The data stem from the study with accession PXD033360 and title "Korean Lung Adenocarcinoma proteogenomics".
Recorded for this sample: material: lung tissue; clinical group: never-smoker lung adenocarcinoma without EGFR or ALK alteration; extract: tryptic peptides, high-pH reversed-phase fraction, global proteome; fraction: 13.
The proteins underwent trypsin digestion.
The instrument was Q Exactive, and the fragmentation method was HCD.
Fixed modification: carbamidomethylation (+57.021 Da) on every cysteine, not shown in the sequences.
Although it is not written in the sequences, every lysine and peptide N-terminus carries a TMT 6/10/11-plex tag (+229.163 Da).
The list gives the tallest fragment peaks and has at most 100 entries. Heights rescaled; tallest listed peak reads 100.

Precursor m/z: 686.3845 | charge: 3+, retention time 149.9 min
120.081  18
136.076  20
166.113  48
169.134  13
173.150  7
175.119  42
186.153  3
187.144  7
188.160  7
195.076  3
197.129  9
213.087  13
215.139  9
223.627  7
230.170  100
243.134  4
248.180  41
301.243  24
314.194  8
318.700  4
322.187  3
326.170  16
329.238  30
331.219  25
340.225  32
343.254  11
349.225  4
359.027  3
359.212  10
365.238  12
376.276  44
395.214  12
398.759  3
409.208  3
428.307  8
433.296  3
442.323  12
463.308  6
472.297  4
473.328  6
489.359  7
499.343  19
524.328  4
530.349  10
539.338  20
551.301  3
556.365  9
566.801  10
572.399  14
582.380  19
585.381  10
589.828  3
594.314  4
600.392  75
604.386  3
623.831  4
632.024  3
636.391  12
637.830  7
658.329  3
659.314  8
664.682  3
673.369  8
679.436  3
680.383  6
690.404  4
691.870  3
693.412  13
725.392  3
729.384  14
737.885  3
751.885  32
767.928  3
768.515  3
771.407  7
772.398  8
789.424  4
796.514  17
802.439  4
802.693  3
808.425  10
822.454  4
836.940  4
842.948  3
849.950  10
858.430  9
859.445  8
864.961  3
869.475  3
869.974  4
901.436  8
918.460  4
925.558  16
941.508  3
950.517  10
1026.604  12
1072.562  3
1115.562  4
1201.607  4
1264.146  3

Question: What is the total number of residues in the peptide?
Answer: 16 residues in total.

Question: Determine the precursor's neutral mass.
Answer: Multiplying (m/z − 1.00728) by 3 gives a neutral mass of 2056.132 Da.

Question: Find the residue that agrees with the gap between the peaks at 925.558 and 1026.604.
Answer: Here the gap is 101.046, a match for threonine (T) with its residue mass of 101.048.

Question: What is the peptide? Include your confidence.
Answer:
1. VLGTPVETIELTEDRR: very strong, 99%

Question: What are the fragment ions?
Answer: 175.119 -> y1; 331.219 -> y2; 166.113 -> y2(2+); 223.627 -> y3(2+); 789.424 -> y6; 395.214 -> y6(2+); 918.460 -> y7; 566.801 -> y9(2+); 729.384 -> y12(2+); 808.425 -> y14(2+); 864.961 -> y15(2+); 329.238 -> b1; 442.323 -> b2; 499.343 -> b3; 600.392 -> b4; 796.514 -> b6; 925.558 -> b7; 1026.604 -> b8; 314.194 -> y2-NH3; 658.329 -> y5-H2O; 659.314 -> y5-NH3; 771.407 -> y6-H2O; 772.398 -> y6-NH3; 901.436 -> y7-NH3; 1115.562 -> y9-NH3; 582.380 -> b4-H2O; 679.436 -> b5-H2O; 301.243 -> a1; 572.399 -> a4; 768.515 -> a6; 680.383 -> p-H2O(3+); 326.170 -> PVE internal; 230.170 -> cleaved tag

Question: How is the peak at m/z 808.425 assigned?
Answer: At m/z 808.425 the ion is y14(2+), which denotes the last 14 residues (GTPVETIELTEDRR), charge 2+.